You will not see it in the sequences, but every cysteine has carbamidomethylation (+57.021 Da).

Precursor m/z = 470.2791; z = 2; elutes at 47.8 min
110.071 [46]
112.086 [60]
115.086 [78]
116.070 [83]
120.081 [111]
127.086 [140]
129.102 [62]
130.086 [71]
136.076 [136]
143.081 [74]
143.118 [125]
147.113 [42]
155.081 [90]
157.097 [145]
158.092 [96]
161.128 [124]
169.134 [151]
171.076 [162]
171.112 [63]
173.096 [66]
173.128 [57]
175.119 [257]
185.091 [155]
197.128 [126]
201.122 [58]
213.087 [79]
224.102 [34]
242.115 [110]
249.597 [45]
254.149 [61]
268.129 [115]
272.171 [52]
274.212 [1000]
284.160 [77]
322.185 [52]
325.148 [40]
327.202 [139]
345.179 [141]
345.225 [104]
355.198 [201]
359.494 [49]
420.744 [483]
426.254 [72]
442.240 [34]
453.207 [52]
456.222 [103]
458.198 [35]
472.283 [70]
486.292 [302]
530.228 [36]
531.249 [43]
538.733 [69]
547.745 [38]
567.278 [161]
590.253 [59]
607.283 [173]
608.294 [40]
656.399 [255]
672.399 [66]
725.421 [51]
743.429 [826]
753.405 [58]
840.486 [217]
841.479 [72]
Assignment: none found

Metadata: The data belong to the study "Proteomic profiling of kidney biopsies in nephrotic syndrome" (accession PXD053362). The analysed material came from Homo sapiens. Conditions of this sample: material: laser-microdissected kidney biopsy tissue (FFPE); clinical group: idiopathic nephrotic syndrome. The sample was digested using trypsin. Data were collected with HCD fragmentation on Orbitrap Exploris 480.